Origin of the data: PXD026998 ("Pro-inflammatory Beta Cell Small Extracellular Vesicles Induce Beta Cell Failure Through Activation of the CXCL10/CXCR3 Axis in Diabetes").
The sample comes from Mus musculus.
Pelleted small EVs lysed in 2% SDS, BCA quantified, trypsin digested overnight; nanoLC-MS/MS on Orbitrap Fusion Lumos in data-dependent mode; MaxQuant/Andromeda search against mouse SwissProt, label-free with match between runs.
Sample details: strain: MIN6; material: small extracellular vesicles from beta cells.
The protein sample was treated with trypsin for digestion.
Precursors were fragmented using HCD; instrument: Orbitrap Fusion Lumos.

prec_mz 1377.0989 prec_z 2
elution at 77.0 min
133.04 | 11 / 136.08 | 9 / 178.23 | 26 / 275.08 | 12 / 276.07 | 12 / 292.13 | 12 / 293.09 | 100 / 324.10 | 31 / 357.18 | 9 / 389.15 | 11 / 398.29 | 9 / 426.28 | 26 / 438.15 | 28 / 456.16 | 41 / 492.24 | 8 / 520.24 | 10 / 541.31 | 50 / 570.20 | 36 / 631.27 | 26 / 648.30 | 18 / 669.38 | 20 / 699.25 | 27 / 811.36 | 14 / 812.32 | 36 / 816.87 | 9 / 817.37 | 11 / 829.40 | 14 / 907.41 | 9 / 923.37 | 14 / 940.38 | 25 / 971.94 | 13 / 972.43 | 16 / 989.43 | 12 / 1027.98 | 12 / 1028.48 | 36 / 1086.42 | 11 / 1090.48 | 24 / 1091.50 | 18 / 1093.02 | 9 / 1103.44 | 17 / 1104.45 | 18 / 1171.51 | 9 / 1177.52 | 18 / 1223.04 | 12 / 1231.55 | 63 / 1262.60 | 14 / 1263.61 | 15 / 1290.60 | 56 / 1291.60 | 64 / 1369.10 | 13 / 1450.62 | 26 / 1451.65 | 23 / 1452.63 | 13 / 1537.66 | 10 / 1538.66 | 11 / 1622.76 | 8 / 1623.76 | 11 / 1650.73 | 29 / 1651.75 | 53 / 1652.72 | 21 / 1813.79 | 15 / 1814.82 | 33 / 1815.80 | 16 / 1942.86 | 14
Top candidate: RGIVDQC(cam)C(cam)TSIC(cam)SLYQLENYC(cam)N
Conf.: near certain, 99%
Mods: carbamidomethylation on C7, carbamidomethylation on C8, carbamidomethylation on C12 and carbamidomethylation on C21
Molecular formula: C112H177N33O40S4
Precursor error: +4.3 ppm
Bond coverage: 17 of 21
Fragment ions:
ion	m/z
y2	293.09
b11 iso1	1291.60
b11	1290.60
b14 iso1	1651.75
b5	541.31
y3	456.16
y4	570.20
y6	812.32
internal YC(cam)	324.10
b14	1650.73
y3-H2O	438.15
y5	699.25
b12	1450.62
b4	426.28
y7	940.38
b9	1090.48
b6	669.38
y8 iso1	1104.45
b10	1177.52
y8	1103.44
a11 iso1	1263.61
b15	1813.79
a11	1262.60
y7-NH3	923.37
b7	829.40
y2-NH3	276.07
internal YQ	292.13
b8	989.43
b17^2	1027.98
y2-H2O	275.08
y8-NH3	1086.42
b13 iso1	1538.66
imm. C(cam)	133.04
b14-NH3^2	817.37
internal LENY	520.24
b13	1537.66
b14-H2O^2	816.87
a4	398.29
imm. Y	136.08
internal LEN	357.18
b15^2	907.41
internal SLYQ	492.24